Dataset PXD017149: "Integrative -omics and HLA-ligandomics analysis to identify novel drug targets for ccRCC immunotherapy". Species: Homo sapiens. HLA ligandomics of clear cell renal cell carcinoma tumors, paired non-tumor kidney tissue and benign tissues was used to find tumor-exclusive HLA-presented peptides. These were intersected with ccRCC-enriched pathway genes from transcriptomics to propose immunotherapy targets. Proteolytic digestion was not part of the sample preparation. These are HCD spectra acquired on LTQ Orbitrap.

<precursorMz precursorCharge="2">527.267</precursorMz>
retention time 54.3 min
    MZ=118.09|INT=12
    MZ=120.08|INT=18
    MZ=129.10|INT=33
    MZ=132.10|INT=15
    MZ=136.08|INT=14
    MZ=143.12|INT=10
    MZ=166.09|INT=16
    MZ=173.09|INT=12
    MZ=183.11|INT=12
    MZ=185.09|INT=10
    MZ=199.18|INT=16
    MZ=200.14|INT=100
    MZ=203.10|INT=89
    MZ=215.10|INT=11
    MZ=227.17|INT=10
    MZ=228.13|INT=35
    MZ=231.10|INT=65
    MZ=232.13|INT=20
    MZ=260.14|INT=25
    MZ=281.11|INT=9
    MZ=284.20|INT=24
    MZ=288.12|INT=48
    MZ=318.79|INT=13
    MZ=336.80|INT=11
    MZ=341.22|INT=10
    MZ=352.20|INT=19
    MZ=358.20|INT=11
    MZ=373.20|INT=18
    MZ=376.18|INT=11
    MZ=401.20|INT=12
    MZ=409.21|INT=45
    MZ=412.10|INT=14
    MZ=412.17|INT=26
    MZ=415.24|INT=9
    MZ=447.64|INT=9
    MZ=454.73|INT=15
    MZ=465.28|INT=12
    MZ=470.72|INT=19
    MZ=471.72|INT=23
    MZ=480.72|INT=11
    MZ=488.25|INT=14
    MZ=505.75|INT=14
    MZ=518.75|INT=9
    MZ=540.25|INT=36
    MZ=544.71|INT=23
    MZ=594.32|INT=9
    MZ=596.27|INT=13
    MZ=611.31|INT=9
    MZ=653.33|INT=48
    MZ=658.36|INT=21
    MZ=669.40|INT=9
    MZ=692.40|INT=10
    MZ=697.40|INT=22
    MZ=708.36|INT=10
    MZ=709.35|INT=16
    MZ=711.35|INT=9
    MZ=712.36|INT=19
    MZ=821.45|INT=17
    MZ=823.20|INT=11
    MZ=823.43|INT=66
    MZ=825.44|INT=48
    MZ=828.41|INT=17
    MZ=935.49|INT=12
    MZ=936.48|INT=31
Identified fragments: y(1) at 166.09 | y(2) at 281.11 | y(3) at 409.21 | y(4) at 540.25 | y(5) at 653.33 | y(7) at 823.43 | b(2) at 231.10 | b(3) at 288.12 | b(4) at 401.20 | a(2) at 203.10 | a(4) at 373.20 | internal GII at 284.20 | internal GIIM at 415.24 | internal IMKD at 488.25 | immonium F at 120.08
Suggested sequence: TEGIIMKDF, probability 99%
Matched intensity: 37%
Bonds covered: 7 of 8
Source protein: Hepatocyte growth factor receptor (MET, P08581)
Taxon: Homo sapiens
Measured neutral mass: 1052.519 Da
Order taken from the database: T1-E2
Probably mixed in: NLLTHIENV (2+), giving y(1) at 118.09 | b(2) at 228.13 | y(2) at 232.13 | b(3) at 341.22 | y(5) at 611.31 | b(6) at 692.40 | y(6) at 712.36 | b(7) at 821.45 | y(7) at 825.44 | b(8) at 935.49